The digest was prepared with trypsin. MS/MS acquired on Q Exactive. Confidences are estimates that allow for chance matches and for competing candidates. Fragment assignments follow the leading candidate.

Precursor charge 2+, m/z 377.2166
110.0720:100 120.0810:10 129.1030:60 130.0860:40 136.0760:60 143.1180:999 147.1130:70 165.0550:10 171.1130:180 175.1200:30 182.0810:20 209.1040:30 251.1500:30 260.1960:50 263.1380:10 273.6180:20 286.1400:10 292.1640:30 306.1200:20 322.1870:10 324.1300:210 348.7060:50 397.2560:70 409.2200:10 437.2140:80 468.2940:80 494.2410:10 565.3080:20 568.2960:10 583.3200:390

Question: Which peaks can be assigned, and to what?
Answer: a2 = 143.1180, y5 = 583.3200, int(DAH) = 324.1300, b2 = 171.1130, Imm-H = 110.0720, int(LDAH) = 437.2140, y4 = 468.2940, y1 = 147.1130, y3 = 397.2560, y1-H2O = 129.1030, y2 = 260.1960, y6++ = 348.7060, y1-NH3 = 130.0860, int(AH) = 209.1040, int(HL) = 251.1500, y5++ = 292.1640, y5-H2O = 565.3080, b3 = 286.1400, int(AHL) = 322.1870, b5 = 494.2410

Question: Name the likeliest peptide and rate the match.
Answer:
1) GLDAHLK	almost certain